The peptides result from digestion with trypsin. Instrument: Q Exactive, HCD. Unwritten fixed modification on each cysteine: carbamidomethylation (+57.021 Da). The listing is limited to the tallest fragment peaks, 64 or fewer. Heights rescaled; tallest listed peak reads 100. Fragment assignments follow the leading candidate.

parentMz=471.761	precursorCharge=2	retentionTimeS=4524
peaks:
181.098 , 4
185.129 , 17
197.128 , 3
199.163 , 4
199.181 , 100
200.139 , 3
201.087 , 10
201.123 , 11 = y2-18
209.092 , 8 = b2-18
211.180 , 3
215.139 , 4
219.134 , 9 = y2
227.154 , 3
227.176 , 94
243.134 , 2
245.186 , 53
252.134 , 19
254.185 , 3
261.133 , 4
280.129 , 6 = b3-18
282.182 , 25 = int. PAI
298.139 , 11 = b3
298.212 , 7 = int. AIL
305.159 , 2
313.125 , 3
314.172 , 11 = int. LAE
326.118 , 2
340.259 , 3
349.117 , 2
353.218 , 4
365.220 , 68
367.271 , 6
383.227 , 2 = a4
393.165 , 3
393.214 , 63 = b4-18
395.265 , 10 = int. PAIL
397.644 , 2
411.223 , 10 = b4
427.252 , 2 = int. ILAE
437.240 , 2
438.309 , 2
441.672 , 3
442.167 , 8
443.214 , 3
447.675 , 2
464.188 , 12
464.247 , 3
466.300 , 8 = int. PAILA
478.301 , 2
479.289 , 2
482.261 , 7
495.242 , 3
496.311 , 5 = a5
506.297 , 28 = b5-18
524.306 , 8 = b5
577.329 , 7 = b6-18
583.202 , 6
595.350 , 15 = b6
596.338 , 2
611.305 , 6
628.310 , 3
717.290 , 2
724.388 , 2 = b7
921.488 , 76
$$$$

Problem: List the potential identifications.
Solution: EPAILAEIS - 98%

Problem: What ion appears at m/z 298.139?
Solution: m/z 298.139 is labelled b3, which refers to the first 3 residues (EPA), charge 1+.